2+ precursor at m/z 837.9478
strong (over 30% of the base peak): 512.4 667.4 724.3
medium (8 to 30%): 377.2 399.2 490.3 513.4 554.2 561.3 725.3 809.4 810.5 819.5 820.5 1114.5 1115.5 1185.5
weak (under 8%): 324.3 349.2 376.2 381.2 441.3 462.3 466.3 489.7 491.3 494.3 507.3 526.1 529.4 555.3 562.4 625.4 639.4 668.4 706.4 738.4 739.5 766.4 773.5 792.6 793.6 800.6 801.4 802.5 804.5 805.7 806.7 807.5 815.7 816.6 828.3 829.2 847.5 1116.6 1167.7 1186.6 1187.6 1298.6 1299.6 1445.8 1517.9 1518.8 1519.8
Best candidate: [+229.1629]-FIAPFSFSTLC[+57.0215]R
Match confidence: highly likely
Mods: a TMT 6/10/11-plex tag on the N-terminus and carbamidomethylation on C11
Elemental formula: C76[13C]4H120N17[15N]O19S
Theoretical neutral mass: 1673.8802 Da
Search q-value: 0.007
Labelled peaks: {"349.2": "a1", "377.2": "b1", "462.3": "a2", "490.3": "b2", "491.3": "b2 iso1", "561.3": "b3", "562.4": "b3 iso1", "766.4": "y6-NH3", "1114.5": "y9", "1115.5": "y9 iso1", "1185.5": "y10", "1186.6": "y10 iso1", "1298.6": "y11", "1299.6": "y11 iso1"}

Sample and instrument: Species: Synechococcus elongatus PCC 7942 = FACHB-805. Sample conditions: strain: PCC 7942; time: dusk; extract: insoluble pellet fraction. Digested with trypsin. The mass spectrometer used was Orbitrap Fusion Lumos, with CID as the fragmentation method. Fragment masses are of low resolution, good to about 0.5 m/z.